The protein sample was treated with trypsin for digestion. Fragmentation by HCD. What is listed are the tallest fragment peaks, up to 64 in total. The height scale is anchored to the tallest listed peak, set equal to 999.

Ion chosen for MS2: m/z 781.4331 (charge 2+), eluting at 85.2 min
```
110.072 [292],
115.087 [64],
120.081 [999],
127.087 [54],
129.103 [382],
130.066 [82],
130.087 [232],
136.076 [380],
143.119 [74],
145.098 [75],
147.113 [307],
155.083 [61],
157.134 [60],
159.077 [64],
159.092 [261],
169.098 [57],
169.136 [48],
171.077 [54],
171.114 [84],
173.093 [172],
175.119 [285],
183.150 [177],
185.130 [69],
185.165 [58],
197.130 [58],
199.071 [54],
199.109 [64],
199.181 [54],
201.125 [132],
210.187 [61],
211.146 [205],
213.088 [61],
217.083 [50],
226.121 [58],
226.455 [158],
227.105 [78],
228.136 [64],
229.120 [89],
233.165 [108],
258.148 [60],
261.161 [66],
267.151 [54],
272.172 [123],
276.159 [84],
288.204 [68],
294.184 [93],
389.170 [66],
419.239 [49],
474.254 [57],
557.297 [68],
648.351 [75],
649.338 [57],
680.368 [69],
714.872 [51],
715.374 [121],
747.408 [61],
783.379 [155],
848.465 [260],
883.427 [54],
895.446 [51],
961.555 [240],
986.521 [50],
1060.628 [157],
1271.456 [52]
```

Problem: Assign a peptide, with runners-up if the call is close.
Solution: TATDLVLTVTQMLR
Estimated confidence: confident, 99%

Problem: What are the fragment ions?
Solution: y1 (175.119); y2 (288.204); y3 (419.239); y5 (648.351); y6 (747.408); y7 (848.465); y8 (961.555); y9 (1060.628); b2 (173.093); b4 (389.170); b2-H2O (155.083); a2 (145.098)